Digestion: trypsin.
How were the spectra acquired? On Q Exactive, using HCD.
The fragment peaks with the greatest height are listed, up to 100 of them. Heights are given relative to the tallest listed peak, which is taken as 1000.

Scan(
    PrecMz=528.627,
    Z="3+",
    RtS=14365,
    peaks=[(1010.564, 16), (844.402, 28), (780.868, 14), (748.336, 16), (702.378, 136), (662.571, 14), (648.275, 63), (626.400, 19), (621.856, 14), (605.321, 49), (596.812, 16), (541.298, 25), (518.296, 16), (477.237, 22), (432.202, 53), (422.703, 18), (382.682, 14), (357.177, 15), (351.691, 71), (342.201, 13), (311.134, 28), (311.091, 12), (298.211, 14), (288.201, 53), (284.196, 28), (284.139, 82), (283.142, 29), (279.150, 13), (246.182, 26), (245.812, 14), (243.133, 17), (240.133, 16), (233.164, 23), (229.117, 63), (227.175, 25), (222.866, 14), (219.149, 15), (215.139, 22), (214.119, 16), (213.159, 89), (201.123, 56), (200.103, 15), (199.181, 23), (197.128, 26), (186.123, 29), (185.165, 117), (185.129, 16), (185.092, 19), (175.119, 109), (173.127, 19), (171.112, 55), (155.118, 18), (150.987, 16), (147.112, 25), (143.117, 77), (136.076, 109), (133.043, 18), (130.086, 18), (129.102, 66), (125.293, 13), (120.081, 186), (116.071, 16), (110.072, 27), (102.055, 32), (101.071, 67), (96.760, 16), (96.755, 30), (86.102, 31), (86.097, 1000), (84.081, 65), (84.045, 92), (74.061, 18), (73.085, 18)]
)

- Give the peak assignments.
  * 175.119 = y(1)
* 288.201 = y(2)
* 518.296 = y(4)
* 605.321 = y(5)
* 702.378 = y(6)
* 351.691 = y(6)^2
* 229.117 = b(2)
* 357.177 = b(3)
* 541.298 = b(5)
* 201.123 = a(2)
* 185.092 = internal PS
* 185.129 = internal AL
* 199.181 = internal LI-CO
* 200.103 = internal QA
* 215.139 = internal EL-CO
* 227.175 = internal LI
* 243.133 = internal EL
* 298.211 = internal ALI
* 342.201 = internal ILD
* 74.061 = imm(T)
* 84.045 = imm(E-H2O)
* 86.097 = imm(L/I)
* 101.071 = imm(Q)
* 102.055 = imm(E)

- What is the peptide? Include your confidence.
  VEQALILDPSTELR
Estimated confidence: very strong, 99%

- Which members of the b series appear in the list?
  b2, b3 and b5.

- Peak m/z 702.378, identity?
  m/z: 702.378 | Ion: y(6) | Description: the last 6 residues (PSTELR), charge 1+